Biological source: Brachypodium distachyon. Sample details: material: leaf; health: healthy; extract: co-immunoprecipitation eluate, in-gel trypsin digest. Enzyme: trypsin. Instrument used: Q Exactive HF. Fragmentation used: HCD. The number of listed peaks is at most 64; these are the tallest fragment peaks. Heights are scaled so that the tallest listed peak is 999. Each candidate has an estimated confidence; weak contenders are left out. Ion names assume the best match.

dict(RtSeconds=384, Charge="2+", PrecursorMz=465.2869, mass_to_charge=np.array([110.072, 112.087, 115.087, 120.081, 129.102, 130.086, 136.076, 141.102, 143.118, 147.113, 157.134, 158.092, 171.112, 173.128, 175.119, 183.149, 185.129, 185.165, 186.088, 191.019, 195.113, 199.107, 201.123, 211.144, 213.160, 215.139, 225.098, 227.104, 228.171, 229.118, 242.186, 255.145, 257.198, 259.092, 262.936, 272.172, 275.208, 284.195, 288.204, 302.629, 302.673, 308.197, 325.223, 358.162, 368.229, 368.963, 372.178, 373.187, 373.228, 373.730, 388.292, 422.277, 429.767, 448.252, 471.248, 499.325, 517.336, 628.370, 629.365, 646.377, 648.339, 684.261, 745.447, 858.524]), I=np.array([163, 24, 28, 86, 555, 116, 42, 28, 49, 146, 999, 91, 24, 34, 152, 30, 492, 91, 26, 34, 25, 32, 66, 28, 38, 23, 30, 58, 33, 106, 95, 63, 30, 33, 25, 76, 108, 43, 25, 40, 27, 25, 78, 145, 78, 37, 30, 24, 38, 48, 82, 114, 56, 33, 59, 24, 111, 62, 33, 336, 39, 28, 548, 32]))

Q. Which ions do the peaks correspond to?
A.
* 147.113 = y1 +K
* 275.208 = y2 +K
* 388.292 = y3 +L
* 517.336 = y4 +E
* 646.377 = y5 +E
* 745.447 = y6 +V
* 373.228 = y6^2
* 858.524 = y7 +L
* 429.767 = y7^2
* 185.129 = b2 +AL
* 284.195 = b3 +V
* 129.102 = y1-18
* 130.086 = y1-17
* 257.198 = y2-18
* 499.325 = y4-18
* 628.370 = y5-18
* 157.134 = a2
* 185.165 = internal LV-28
* 201.123 = internal VE-28
* 213.160 = internal LV
* 229.118 = internal VE
* 242.186 = internal LK
* 259.092 = internal EE
* 358.162 = internal VEE
* 372.178 = internal EEL
* 471.248 = internal LVEE

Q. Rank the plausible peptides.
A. ALVEELKK
Estimated confidence: almost certain

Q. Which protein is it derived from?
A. RuBisCO large subunit-binding protein subunit beta, chloroplastic (LOC100837414, I1H1D0), residues 180 to 187.